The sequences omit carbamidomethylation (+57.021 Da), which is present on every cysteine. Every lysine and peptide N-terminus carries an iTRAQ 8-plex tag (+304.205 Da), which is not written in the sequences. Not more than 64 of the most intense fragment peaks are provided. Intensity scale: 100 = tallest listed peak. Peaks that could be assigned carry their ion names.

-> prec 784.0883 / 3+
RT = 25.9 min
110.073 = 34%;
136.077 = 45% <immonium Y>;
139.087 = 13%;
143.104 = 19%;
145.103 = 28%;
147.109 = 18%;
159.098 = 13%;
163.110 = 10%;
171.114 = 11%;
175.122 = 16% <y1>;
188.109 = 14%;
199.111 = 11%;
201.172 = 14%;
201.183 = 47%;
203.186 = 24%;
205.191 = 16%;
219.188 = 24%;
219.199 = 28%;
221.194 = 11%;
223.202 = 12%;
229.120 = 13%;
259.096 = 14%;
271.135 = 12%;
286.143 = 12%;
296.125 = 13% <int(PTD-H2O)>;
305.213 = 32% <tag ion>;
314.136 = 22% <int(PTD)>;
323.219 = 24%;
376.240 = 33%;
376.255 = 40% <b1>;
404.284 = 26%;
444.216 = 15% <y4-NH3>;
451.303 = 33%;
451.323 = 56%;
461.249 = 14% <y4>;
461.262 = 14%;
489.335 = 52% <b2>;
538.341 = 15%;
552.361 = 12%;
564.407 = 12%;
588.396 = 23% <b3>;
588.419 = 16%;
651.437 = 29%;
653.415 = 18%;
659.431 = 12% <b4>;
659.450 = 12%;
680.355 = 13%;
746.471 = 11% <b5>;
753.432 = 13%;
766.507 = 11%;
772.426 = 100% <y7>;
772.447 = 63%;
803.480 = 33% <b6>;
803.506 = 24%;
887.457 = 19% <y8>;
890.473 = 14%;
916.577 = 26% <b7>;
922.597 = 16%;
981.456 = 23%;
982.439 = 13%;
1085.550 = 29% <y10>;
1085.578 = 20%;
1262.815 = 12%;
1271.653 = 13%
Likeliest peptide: ALVASGIYGEPTDPTIASQR (prob. 0.50); ALVASGLYGEPTDPTIASQR (prob. 0.50)
Precursor neutral mass: 2349.243 Da

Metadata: The origin of the sample is Arachis hypogaea. The peptides result from digestion with trypsin. Measured on TripleTOF 5600.